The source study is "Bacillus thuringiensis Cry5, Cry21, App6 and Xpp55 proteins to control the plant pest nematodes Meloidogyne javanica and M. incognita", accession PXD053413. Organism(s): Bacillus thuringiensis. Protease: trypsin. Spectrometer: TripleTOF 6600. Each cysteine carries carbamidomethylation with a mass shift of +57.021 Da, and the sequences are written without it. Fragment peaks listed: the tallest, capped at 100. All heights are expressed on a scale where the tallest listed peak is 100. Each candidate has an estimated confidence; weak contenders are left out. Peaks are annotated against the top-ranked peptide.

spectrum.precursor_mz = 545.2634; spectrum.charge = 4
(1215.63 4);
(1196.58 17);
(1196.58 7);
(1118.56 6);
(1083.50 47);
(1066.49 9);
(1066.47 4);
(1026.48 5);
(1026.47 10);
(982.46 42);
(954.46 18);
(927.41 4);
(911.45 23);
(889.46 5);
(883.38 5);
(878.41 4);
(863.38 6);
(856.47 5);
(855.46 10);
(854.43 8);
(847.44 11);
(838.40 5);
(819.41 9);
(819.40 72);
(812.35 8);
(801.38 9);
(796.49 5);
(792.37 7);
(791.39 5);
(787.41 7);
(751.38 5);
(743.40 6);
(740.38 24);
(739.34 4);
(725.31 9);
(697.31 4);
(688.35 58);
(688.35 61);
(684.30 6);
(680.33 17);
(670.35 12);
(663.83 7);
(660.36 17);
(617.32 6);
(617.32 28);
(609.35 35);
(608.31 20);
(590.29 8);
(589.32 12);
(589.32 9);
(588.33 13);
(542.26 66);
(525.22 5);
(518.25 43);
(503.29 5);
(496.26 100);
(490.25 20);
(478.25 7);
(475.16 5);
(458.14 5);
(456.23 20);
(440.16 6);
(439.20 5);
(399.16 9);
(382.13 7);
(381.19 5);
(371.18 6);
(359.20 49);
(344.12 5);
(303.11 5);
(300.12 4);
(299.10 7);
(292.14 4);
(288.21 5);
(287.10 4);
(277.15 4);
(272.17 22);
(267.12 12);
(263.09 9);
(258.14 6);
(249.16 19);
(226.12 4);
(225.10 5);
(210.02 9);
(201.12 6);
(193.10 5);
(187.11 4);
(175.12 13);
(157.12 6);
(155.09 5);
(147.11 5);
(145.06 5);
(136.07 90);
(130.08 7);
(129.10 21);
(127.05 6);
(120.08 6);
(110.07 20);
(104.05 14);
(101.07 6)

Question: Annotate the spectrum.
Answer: 496.26 is y4, 136.07 is imm(Y), 819.40 is b8, 542.26 is y10++, 688.35 is b7, 359.20 is y3, 1083.50 is y10, 518.25 is b5, 982.46 is b9, 609.35 is y5, 617.32 is b6, 740.38 is y6, 911.45 is y8, 272.17 is y2, 456.23 is y8++, 110.07 is imm(H), 490.25 is a5, 249.16 is internal YI-CO, 954.46 is a9, 680.33 is y12++, 660.36 is a7, 1196.58 is y11, 104.05 is imm(M), 175.12 is y1, 589.32 is a6, 801.38 is b8-H2O, 854.43 is y7, 590.29 is y11-NH3++, 478.25 is y4-H2O, 127.05 is b2-H2O, 791.39 is a8, 1026.48 is y9, 381.19 is b4, 145.06 is b2, 344.12 is internal GDGN, 226.12 is b3-H2O, 277.15 is internal YI, 1066.47 is y10-NH3, 187.11 is internal SV

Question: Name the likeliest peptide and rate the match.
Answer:
1) GSVHHVAMYIGDGNMIHSPR: 0.99

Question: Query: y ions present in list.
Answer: y1, y2, y3, y4, y5, y6, y7, y8, y9, y10, y11 and y12.

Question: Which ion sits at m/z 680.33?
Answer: m/z: 680.33 | Ion: y12++ | Description: the last 12 residues (YIGDGNMIHSPR), charge 2+